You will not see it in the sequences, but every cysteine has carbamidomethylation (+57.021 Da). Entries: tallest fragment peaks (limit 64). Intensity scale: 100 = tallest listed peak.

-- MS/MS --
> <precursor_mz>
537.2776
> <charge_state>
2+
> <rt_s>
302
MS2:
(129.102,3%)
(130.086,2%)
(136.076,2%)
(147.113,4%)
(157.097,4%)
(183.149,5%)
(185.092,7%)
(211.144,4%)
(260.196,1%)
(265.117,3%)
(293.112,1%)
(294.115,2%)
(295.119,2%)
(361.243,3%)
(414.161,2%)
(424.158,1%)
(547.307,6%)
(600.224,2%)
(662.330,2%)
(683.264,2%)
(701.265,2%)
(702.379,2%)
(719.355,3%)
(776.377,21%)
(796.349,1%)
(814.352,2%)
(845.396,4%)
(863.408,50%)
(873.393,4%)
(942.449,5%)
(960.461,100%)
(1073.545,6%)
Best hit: IPSGGDGETLK
Estimated confidence: 99%
Modifications: none; Elemental formula: C45H76N12O18; Theoretical neutral mass: 1072.5401 Da; Error: +0.6 ppm; Neutral mass: 1072.541 Da
Peaks accounted for: {"y1-H2O": 129.102, "y1-NH3": 130.086, "y1": 147.113, "internal PS-CO": 157.097, "a2": 183.149, "internal PS": 185.092, "b2": 211.144, "y2": 260.196, "y3": 361.243, "internal PSGGD": 414.161, "y5": 547.307, "y6": 662.330, "y7": 719.355, "y8": 776.377, "b9-H2O": 796.349, "b9": 814.352, "y9-H2O": 845.396, "y9": 863.408, "y10-H2O": 942.449, "y10": 960.461, "precursor": 1073.545}

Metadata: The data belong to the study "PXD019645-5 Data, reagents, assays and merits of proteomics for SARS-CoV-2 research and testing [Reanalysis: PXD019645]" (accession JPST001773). Proteolysis was carried out with trypsin. Tandem mass spectra were obtained on Orbitrap Fusion Lumos.